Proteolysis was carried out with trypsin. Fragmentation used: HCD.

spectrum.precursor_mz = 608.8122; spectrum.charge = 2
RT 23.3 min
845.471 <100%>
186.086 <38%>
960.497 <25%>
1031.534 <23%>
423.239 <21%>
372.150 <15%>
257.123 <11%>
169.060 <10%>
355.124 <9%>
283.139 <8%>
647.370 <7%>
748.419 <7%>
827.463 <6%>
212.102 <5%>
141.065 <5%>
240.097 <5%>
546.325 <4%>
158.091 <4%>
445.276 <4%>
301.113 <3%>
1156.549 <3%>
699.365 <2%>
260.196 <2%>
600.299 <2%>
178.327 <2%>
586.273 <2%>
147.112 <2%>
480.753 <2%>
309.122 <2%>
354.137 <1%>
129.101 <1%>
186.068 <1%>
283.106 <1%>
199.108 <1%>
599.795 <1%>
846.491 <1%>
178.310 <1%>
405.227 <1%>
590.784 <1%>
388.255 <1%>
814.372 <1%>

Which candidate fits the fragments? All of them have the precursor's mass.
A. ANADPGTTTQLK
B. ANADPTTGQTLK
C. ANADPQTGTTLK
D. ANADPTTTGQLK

ANADPTTTGQLK, choice D. Match counts for b and y ions: 12 for A, 13 for B, 11 for C and 15 for D.

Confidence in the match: 99%
Explained peaks:
129.101	y1-H2O
147.112	y1
158.091	a2
169.060	b2-NH3
186.086	b2
199.108	PT internal
240.097	b3-NH3
257.123	b3
260.196	y2
301.113	NAD internal
354.137	b4-H2O
355.124	b4-NH3
372.150	b4
388.255	y3
423.239	y8^2+
445.276	y4
480.753	y9^2+
546.325	y5
600.299	parent-NH3^2+
647.370	y6
748.419	y7
827.463	y8-H2O
845.471	y8
960.497	y9
1031.534	y10